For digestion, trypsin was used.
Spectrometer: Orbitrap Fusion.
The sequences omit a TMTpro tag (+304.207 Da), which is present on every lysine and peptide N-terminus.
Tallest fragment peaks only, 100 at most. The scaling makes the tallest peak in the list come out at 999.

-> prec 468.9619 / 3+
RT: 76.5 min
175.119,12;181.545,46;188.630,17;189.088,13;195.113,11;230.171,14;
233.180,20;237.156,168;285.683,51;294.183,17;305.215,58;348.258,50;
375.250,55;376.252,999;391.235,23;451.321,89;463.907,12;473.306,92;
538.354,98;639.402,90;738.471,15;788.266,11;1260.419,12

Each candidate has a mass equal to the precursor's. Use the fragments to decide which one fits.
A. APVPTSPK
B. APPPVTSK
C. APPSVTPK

The answer is B.

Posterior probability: 99%
Ions assigned: b(1) at 376.252, y(2) at 538.354, b(2) at 473.306, y(3) at 639.402, y(1) at 451.321, intact tag at 305.215, a(1) at 348.258, PPPV internal at 391.235, PPV internal at 294.183, y(4) at 738.471, TS internal at 189.088, PP internal at 195.113